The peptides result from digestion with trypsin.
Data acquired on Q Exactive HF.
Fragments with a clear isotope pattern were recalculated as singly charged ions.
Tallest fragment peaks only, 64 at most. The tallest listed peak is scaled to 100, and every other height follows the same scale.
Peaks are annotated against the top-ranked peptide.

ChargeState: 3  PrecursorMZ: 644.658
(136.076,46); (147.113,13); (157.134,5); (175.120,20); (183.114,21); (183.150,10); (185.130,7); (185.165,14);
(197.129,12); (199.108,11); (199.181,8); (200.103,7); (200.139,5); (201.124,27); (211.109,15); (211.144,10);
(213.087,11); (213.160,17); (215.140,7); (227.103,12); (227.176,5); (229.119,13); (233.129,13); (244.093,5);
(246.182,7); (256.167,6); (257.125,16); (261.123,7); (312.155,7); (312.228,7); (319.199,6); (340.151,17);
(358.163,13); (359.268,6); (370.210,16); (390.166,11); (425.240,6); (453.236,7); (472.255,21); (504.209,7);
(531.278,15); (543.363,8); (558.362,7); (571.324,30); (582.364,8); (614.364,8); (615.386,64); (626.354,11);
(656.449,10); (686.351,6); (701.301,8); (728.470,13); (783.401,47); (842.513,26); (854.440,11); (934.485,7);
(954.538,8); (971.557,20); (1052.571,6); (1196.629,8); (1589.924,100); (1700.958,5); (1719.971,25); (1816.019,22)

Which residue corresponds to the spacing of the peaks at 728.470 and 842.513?
Peak-to-peak difference 114.043; matches asparagine (N), residue mass 114.043.

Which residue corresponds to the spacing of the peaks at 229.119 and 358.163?
The difference is 129.044, which corresponds to glutamate (E), residue mass 129.043.

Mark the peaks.
mz,ion
615.386,y6
136.076,immonium Y
201.124,a2
842.513,y8
971.557,y9
340.151,b3-18
370.210,LGAQ internal
257.125,GAQ internal
211.109,b2-18
147.113,y1
728.470,y7
229.119,b2
358.163,b3
390.166,PYE internal
954.538,y9-17
701.301,b6
453.236,b4-18
504.209,PYEN internal
246.182,y2
558.362,y5
359.268,y3

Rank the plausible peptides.
EVEIDDPYENLGAQLVK (99%)

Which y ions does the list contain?
y1, y2, y3, y5, y6, y7, y8 and y9.

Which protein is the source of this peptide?
Chaperonin GroEL (groL2, A0ABY3Z609), residues 58 to 74.

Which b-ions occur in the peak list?
b2, b3 and b6.

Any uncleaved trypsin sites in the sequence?
Missed cleavages: none.